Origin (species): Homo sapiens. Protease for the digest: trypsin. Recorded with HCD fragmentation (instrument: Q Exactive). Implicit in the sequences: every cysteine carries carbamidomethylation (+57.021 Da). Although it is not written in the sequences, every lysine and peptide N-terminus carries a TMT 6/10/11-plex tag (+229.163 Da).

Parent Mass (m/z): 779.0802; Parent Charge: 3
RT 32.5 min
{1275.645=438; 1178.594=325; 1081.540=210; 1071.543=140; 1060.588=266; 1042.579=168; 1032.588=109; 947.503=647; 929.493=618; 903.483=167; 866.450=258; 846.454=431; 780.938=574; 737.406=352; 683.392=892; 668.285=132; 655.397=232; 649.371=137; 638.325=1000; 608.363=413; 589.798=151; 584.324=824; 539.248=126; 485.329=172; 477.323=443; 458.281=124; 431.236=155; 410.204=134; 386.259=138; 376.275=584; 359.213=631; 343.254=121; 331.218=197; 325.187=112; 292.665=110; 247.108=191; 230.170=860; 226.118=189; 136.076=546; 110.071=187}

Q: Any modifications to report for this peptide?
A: The answer is no.

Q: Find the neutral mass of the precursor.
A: Result 2334.219 Da; calc: (m/z − 1.00728) × 3.

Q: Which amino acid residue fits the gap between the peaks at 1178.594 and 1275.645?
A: Observed 97.051, residue mass 97.053, matched to proline (P).

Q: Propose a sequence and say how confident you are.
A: EPQVYTLPPSQEEMTK
Estimated probability: 0.99

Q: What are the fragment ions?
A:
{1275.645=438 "y9"; 1178.594=325 "y8"; 1081.540=210 "y7"; 1071.543=140 "?"; 1060.588=266 "b7"; 1042.579=168 "b7-H2O"; 1032.588=109 "a7"; 947.503=647 "b6"; 929.493=618 "b6-H2O"; 903.483=167 "?"; 866.450=258 "y5"; 846.454=431 "b5"; 780.938=574 "?"; 737.406=352 "y4"; 683.392=892 "b4"; 668.285=132 "internal PPSQEE"; 655.397=232 "a4"; 649.371=137 "?"; 638.325=1000 "y9++"; 608.363=413 "y3"; 589.798=151 "y8++"; 584.324=824 "b3"; 539.248=126 "internal PPSQE"; 485.329=172 "?"; 477.323=443 "y2"; 458.281=124 "?"; 431.236=155 "?"; 410.204=134 "internal PPSQ"; 386.259=138 "?"; 376.275=584 "y1"; 359.213=631 "b1"; 343.254=121 "?"; 331.218=197 "a1"; 325.187=112 "internal PQV"; 292.665=110 "?"; 247.108=191 "?"; 230.170=860 "intact tag"; 226.118=189 "internal PQ"; 136.076=546 "Y immonium"; 110.071=187 "?"}

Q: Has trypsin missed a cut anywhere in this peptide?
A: Count: 0.